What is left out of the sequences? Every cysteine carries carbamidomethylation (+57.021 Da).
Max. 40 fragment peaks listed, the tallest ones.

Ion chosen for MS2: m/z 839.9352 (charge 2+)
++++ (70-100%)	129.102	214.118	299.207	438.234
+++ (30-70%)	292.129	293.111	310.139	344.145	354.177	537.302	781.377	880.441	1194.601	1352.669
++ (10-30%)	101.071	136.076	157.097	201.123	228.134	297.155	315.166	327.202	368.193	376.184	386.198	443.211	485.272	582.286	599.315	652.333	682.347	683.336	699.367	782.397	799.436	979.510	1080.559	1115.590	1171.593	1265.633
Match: VGGLSANTVVEDVKQY
Match confidence: confident
Mods: none | Molecular formula: C73H119N19O26 | Precursor error: -0.9 ppm | Share of listed intensity explained: 89% | Bond coverage: 13 of 15 | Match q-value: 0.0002 | Protein match: RNA-binding protein Musashi homolog 2 (MSI2, Q96DH6) | Neutral mass: 1677.856 Da | Residues whose order the peaks leave open: V1-G2, Q15-Y16
Interpreted peaks:
101.071 → imm. Q
129.102 → a2
136.076 → imm. Y
157.097 → b2
201.123 → int(LS)
214.118 → b3
228.134 → int(GGL)
292.129 → y2-H2O
293.111 → y2-NH3
297.155 → int(NTV-H2O)
299.207 → a4
310.139 → y2
315.166 → int(NTV)
327.202 → b4
344.145 → int(VED)
438.234 → y3
443.211 → int(VVED)
485.272 → b6
537.302 → y4
582.286 → b7-NH3
599.315 → b7
652.333 → y5
682.347 → b8-H2O
683.336 → b8-NH3
781.377 → y6
782.397 → b9-NH3
799.436 → b9
880.441 → y7
979.510 → y8
1080.559 → y9
1194.601 → y10
1265.633 → y11
1352.669 → y12

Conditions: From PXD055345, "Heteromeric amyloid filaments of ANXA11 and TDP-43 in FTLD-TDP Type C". Material from Homo sapiens was analysed. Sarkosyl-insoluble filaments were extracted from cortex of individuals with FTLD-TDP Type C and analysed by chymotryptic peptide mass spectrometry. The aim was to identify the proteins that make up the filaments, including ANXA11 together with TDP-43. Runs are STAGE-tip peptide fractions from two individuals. Conditions of this sample: material: prefrontal cortex, sarkosyl-insoluble filament extract; clinical group: FTLD-TDP type C; extract: sarkosyl-insoluble, chymotrypsin digest; fraction: 2. Proteolytic enzyme: chymotrypsin. The spectra come from Q Exactive Plus, and fragmentation was by HCD.